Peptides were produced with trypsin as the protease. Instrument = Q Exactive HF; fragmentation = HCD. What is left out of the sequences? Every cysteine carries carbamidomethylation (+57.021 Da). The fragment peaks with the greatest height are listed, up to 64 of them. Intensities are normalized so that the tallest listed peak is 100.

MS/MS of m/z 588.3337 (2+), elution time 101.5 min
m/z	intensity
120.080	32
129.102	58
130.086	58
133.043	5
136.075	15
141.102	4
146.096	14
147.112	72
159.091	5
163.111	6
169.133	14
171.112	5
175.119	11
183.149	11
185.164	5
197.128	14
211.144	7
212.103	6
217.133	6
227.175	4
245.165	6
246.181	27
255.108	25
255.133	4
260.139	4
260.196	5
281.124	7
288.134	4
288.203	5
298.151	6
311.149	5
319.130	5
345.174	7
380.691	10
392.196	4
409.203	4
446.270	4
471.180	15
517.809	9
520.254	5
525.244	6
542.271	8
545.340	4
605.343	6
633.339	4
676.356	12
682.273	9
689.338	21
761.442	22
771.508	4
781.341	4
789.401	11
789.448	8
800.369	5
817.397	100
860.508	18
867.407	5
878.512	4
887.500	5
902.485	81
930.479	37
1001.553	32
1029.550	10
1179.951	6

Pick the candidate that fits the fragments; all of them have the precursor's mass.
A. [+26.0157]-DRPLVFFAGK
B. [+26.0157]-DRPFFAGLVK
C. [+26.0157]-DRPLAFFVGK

The answer is B, [+26.0157]-DRPFFAGLVK.

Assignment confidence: 0.85
Marked peaks:
817.397 → b7
902.485 → a8
147.112 → y1
130.086 → y1-NH3
129.102 → y1-H2O
930.479 → b8
120.080 → imm. F
1001.553 → a9
246.181 → y2
689.338 → b5
789.401 → a7
380.691 → b6 2+
1029.550 → b9
517.809 → y9 2+
542.271 → b4
345.174 → b5 2+
281.124 → b2-NH3
525.244 → b4-NH3
298.151 → b2
171.112 → int. GL
800.369 → b7-NH3
520.254 → int. PFFAG
392.196 → int. PFF
409.203 → b7 2+
878.512 → y8
633.339 → int. PFFAGL